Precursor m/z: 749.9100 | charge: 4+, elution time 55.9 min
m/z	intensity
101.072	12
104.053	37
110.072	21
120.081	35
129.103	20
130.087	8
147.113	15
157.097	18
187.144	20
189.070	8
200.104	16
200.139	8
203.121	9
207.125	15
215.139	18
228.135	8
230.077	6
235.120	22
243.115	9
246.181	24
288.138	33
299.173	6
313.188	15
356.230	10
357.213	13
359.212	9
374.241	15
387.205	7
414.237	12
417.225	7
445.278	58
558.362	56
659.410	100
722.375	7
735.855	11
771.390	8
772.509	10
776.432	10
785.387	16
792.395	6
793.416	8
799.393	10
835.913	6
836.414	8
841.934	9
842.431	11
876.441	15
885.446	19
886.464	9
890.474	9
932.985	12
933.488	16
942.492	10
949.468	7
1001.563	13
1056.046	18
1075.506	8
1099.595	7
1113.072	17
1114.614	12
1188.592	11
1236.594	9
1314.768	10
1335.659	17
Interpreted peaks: y1 at 147.113, y2 at 246.181, y3 at 374.241, y4 at 445.278, y5 at 558.362, y6 at 659.410, y9 at 1001.563, y12 at 1314.768, b2 at 157.097, b3 at 288.138, b4 at 387.205, b7 at 799.393, b9 at 1075.506, b10 at 1188.592, b11 at 1335.659, b13++ at 785.387, b14++ at 841.934, b15++ at 885.446, b18++ at 1056.046, b19++ at 1113.072, y1-NH3 at 130.087, y3-H2O at 356.230, y3-NH3 at 357.213, b15-H2O++ at 876.441, b16-H2O++ at 932.985, a2 at 129.103, a4 at 359.212, LT-CO internal at 187.144, GM internal at 189.070, AQ internal at 200.104, NL-CO internal at 200.139, PH-CO internal at 207.125, LT internal at 215.139, NL internal at 228.135, DN internal at 230.077, PH internal at 235.120, AQV internal at 299.173, LAQ internal at 313.188, TLAQ internal at 414.237, immonium Q at 101.072, immonium M at 104.053, immonium H at 110.072, immonium F at 120.081, b14++ isotope at 842.431, b16-H2O++ isotope at 933.488
Ranking: {"VGMVFQHFELFPHLSIIDNLTLAQVK": "99%"}
Modified residues: none | Bonds covered: 19 of 25 | Stretches of unproven order: V1-G2, F5-H7, F8-E9, P12-H13

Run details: Cleaved with trypsin. Instrument for these spectra: Q Exactive.